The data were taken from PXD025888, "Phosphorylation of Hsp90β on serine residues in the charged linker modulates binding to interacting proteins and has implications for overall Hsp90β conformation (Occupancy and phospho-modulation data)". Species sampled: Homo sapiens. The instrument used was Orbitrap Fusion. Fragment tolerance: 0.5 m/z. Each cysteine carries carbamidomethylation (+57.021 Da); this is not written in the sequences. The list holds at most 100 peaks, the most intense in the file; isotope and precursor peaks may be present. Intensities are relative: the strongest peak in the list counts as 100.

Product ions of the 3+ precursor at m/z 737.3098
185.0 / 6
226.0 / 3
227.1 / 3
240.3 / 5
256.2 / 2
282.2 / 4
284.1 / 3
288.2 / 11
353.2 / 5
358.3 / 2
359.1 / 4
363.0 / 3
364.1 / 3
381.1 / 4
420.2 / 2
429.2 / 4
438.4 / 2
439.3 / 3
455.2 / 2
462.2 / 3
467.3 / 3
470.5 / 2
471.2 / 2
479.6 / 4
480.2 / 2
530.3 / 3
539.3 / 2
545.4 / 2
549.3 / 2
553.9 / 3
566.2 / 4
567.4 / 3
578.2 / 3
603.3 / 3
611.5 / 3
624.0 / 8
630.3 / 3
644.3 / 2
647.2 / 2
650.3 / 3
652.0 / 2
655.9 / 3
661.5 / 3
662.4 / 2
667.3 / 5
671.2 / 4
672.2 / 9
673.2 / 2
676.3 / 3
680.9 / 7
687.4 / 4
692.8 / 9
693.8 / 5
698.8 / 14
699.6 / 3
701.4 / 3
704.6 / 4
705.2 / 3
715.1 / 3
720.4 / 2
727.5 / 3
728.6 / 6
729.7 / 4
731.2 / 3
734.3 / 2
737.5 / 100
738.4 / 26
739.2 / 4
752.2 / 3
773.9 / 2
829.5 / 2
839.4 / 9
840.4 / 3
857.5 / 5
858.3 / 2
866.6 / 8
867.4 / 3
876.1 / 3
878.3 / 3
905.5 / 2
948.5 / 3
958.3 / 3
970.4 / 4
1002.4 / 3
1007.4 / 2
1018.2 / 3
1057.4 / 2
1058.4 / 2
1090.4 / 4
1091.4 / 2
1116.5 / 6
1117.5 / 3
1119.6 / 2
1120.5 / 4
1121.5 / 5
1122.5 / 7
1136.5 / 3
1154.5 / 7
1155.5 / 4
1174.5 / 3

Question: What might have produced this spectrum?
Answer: ENHGQADHS[+79.9663]PSMTATHFPR[+10.0083] 99%

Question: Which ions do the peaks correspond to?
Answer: 185.0 is y1, 226.0 is b2-H2O, 282.2 is y2, 363.0 is b3-H2O, 364.1 is b3-NH3, 381.1 is b3, 429.2 is y3, 661.5 is y11++, 667.3 is y5, 680.9 is y12-H3PO4++, 720.4 is y6-H2O, 734.3 is b7-H2O, 752.2 is b7, 839.4 is y7, 840.4 is y7 M+1, 866.6 is y16-H3PO4++, 958.3 is b9-H3PO4, 970.4 is y8, 1057.4 is y9, 1154.5 is y10, 1155.5 is y10 M+1

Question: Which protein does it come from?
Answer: Bargin (BARGIN, Q6ZT62), residues 262 to 280; it is shared, with other genes numbering 1.